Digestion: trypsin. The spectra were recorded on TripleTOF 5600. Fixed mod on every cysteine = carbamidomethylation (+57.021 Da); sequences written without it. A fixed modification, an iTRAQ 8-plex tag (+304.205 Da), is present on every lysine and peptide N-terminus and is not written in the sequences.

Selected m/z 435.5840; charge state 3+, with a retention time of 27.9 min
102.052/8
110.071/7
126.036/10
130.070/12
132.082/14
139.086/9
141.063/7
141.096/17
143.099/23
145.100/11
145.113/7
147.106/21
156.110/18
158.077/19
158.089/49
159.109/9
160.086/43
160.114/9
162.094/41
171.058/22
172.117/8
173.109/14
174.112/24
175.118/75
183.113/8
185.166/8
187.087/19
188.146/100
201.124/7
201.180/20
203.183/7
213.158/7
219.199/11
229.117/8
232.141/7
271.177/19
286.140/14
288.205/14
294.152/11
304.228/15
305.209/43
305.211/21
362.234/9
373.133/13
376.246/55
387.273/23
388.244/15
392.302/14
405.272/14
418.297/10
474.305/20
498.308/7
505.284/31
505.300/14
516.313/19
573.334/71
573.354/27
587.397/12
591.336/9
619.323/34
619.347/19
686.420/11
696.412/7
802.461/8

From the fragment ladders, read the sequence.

Neutral precursor mass: 1303.730 Da, from m/z 435.5840 at charge 3+.

The y series is read from the C-terminus and starts from water plus a proton (19.018):
y1 175.118: +156.100 = R
y2 288.205: +113.087 = L/I
y3 387.273: +99.068 = V
y4 516.313: +129.040 = E
y5 573.334: +57.021 = G
y6 686.420: +113.086 = L/I
MH+ minus the last y ion: 618.32 = an unassigned stretch

Stepping through the b ions from the N-terminus, beginning from a proton (1.007):
b1 376.246: +375.239 = A with the terminal +304.21
b2 505.300: +129.054 = E
b3 619.347: +114.047 = N

Answer: the peptide is AENLGEVLR, with calculated mass 1303.740 Da. These steps cannot tell L from I.

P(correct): 99%
Assigned peaks: y1 at 175.118, y2-NH3 at 271.177, int(GEV) at 286.140, y2 at 288.205, tag ion at 305.211, b1 at 376.246, y3 at 387.273, y4-H2O at 498.308, b2 at 505.300, y4 at 516.313, y5 at 573.334, a3 at 591.336, b3 at 619.347, y6 at 686.420